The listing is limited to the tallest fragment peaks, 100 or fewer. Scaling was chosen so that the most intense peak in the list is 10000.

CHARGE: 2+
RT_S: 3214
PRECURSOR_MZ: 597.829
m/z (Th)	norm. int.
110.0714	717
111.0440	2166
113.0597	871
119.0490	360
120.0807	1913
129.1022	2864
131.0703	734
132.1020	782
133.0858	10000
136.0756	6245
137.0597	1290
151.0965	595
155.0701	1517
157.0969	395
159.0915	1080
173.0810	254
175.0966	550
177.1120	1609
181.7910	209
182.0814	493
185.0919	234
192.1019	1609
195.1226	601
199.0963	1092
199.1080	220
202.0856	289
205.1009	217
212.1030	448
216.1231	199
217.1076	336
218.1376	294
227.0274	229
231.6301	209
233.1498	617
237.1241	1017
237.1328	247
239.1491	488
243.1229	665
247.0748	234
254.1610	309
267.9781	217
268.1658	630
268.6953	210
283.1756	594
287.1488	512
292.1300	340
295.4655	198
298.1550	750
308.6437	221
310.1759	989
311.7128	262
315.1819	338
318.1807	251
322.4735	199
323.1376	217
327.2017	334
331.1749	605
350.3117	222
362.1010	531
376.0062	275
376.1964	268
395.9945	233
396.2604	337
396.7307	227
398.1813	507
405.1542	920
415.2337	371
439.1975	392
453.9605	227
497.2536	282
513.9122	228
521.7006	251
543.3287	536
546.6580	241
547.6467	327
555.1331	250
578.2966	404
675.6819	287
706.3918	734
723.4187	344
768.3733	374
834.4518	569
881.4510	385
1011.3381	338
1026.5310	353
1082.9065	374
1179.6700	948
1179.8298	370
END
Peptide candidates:
1. KPGIFYQQTL | almost certain, 99%
Theoretical neutral mass: 1193.6445 Da; Source protein: Centrosome-associated protein ALMS1 (ALMS1, Q8TCU4); Protein's organism: Homo sapiens; Observed mass: 1193.643 Da; Order not shown by the fragments: K1-G3
Labelled peaks: y1 (132.1020); y2 (233.1498); b3 (283.1756); b4 (396.2604); b5 (543.3287); b6 (706.3918); b7 (834.4518); immonium F (120.0807); immonium Y (136.0756)

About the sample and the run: This sample is of Homo sapiens origin. Sample details: material: lung tumor tissue; clinical group: non-small cell lung carcinoma; extract: MHC class I immunoprecipitation (W6/32), eluted peptides. Measurement was carried out with no protease digestion. MS/MS acquired on orbitrap.